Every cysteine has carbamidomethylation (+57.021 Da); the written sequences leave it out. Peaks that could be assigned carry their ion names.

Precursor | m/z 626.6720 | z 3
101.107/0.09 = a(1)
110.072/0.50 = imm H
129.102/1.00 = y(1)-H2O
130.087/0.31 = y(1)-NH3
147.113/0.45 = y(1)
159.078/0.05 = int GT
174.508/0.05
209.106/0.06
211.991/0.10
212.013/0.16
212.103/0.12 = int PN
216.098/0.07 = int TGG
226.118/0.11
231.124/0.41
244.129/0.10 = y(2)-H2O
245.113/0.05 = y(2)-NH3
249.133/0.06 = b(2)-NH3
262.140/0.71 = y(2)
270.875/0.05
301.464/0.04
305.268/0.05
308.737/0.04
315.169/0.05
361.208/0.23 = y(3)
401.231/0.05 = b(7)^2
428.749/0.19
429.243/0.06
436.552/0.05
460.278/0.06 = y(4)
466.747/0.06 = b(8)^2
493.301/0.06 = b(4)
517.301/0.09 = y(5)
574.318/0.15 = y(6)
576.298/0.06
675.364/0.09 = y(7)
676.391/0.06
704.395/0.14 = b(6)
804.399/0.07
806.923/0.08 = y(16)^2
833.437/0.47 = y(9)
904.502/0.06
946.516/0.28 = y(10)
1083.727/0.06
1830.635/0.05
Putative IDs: {"KHARPNPMLGTTGGVVDK": "99%"}
Molecular formula: C80H136N26O24S
Backbone bonds with an ion: 13 of 17
Organism: Cupriavidus necator
Measured neutral mass: 1876.994 Da
Order not fixed by the main ion series: K1-H2, A3-R4, P5-N6, G10-T11

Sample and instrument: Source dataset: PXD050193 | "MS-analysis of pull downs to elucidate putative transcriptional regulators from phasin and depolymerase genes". organism=Cupriavidus necator H16. Conditions of this sample: strain: Re2058/pCB113 (derived from H16); material: promoter pull-down eluate from crude protein extract; medium: mineral salts medium with canola oil and urea; treatment: promoter DNA pull-down. Enzyme: trypsin. Instrument | Q Exactive HF. Fragment peaks have been charge-reduced to 1+ wherever their charge could be determined.